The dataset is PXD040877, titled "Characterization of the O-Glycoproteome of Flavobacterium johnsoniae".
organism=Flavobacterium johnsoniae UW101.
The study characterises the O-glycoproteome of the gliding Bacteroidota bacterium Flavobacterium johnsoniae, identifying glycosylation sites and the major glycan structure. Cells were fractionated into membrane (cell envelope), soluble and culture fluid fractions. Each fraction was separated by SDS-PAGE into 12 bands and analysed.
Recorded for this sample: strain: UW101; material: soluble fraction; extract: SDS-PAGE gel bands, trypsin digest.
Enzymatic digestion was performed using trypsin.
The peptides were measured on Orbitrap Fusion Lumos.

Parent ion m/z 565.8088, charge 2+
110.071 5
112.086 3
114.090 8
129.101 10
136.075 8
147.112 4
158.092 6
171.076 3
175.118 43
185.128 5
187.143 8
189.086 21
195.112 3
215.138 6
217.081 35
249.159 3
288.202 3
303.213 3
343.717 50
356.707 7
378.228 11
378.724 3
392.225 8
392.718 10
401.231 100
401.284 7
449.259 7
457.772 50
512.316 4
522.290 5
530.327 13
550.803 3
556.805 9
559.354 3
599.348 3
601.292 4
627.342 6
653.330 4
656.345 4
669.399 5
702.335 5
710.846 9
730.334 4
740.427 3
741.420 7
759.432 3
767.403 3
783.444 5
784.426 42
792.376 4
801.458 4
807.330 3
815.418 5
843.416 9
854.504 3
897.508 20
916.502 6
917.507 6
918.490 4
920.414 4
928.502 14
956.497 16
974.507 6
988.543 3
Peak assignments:
| m/z | ion |
|---|---|
| 175.118 | y1 |
| 288.202 | y2 |
| 401.284 | y3 |
| 530.327 | y4 |
| 343.717 | y5^2 |
| 801.458 | y6 |
| 401.231 | y6^2 |
| 457.772 | y7^2 |
| 522.290 | y8^2 |
| 217.081 | b2 |
| 601.292 | b5 |
| 730.334 | b6 |
| 843.416 | b7 |
| 956.497 | b8 |
| 158.092 | y1-NH3 |
| 512.316 | y4-H2O |
| 669.399 | y5-NH3 |
| 783.444 | y6-H2O |
| 784.426 | y6-NH3 |
| 392.225 | y6-H2O^2 |
| 392.718 | y6-NH3^2 |
| 897.508 | y7-NH3 |
| 449.259 | y7-NH3^2 |
| 189.086 | a2 |
| 702.335 | a6 |
| 815.418 | a7 |
| 928.502 | a8 |
| 556.805 | prec-H2O^2 |
| 112.086 | Imm-R-NH3 |
Best hit: SEIDRELLR 0.99
PTMs: none; Chemical formula: C47H83N15O17; Calculated mass: 1129.6091 Da; Mass error: -5.4 ppm; Bond coverage: 8 of 8